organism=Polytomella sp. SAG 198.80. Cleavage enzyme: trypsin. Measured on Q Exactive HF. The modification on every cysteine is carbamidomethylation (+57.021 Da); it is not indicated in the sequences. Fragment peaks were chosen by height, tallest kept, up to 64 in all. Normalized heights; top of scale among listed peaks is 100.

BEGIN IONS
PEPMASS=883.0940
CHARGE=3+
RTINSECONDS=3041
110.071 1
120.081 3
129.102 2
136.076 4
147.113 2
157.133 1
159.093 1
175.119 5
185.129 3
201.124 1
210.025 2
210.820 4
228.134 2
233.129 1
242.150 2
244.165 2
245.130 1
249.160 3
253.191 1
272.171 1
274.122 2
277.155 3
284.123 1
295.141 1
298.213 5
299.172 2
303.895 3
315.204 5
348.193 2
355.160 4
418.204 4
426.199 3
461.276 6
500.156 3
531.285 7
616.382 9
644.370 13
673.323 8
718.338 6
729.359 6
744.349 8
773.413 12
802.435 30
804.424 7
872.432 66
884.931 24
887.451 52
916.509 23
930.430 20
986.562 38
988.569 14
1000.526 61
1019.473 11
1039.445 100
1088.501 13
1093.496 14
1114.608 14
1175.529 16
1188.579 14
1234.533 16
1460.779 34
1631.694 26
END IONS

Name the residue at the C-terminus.
It is arginine (R).

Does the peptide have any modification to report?
No, there is none to report.

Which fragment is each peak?
  175.119 y(1) +R
  418.204 y(3) +QD
  531.285 y(4) +I
  644.370 y(5) +L
  773.413 y(6) +E
  887.451 y(7) +N
  1000.526 y(8) +L
  201.124 b(2) +SL
  744.349 b(6)
  1088.501 b(9) +QES
  1175.529 b(10) +S

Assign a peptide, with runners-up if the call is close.
#1 SLREEEQESSTEELLNELIQDR (0.99)